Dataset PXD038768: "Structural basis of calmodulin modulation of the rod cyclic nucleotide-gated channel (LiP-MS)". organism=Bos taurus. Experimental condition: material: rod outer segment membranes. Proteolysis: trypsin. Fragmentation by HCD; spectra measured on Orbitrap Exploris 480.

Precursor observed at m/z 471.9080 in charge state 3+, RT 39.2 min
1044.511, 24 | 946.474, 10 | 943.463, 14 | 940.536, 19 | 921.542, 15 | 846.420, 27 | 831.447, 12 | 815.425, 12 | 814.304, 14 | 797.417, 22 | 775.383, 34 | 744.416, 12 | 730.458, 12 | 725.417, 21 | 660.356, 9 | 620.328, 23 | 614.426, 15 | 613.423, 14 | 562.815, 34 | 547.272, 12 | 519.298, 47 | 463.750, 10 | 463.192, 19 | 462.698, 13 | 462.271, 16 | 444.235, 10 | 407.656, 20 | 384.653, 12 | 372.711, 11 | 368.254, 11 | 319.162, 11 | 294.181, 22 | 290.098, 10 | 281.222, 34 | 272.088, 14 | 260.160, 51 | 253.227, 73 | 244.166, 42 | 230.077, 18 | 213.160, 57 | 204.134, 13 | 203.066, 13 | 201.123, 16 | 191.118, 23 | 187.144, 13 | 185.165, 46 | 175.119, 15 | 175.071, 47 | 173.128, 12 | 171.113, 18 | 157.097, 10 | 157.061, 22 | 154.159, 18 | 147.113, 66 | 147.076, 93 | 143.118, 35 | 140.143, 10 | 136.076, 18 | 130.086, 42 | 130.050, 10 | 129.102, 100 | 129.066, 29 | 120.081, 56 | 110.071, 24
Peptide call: SSDSPPRPQPAFK (0.99)
Mods: none; Precursor mass error: -1.9 ppm; Explained intensity: 38%; Cleavages seen: 7 of 12; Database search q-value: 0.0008; Organism: Bos taurus; Measured neutral mass: 1412.702 Da; Residues whose order the peaks leave open: P6-Q9, P10-A11
Identified fragments:
1044.511, 24 [none] | 946.474, 10 [none] | 943.463, 14 [none] | 940.536, 19 [y8] | 921.542, 15 [none] | 846.420, 27 [none] | 831.447, 12 [none] | 815.425, 12 [none] | 814.304, 14 [none] | 797.417, 22 [none] | 775.383, 34 [none] | 744.416, 12 [none] | 730.458, 12 [none] | 725.417, 21 [none] | 660.356, 9 [none] | 620.328, 23 [y11^2] | 614.426, 15 [none] | 613.423, 14 [none] | 562.815, 34 [y10^2] | 547.272, 12 [none] | 519.298, 47 [y9^2] | 463.750, 10 [none] | 463.192, 19 [none] | 462.698, 13 [none] | 462.271, 16 [y4] | 444.235, 10 [none] | 407.656, 20 [none] | 384.653, 12 [none] | 372.711, 11 [none] | 368.254, 11 [none] | 319.162, 11 [none] | 294.181, 22 [y2] | 290.098, 10 [b3] | 281.222, 34 [none] | 272.088, 14 [b3-18] | 260.160, 51 [none] | 253.227, 73 [none] | 244.166, 42 [none] | 230.077, 18 [none] | 213.160, 57 [none] | 204.134, 13 [none] | 203.066, 13 [none] | 201.123, 16 [none] | 191.118, 23 [none] | 187.144, 13 [none] | 185.165, 46 [none] | 175.119, 15 [none] | 175.071, 47 [b2] | 173.128, 12 [none] | 171.113, 18 [none] | 157.097, 10 [none] | 157.061, 22 [b2-18] | 154.159, 18 [none] | 147.113, 66 [y1] | 147.076, 93 [a2] | 143.118, 35 [none] | 140.143, 10 [none] | 136.076, 18 [none] | 130.086, 42 [y1-17] | 130.050, 10 [none] | 129.102, 100 [y1-18] | 129.066, 29 [none] | 120.081, 56 [immonium F] | 110.071, 24 [none]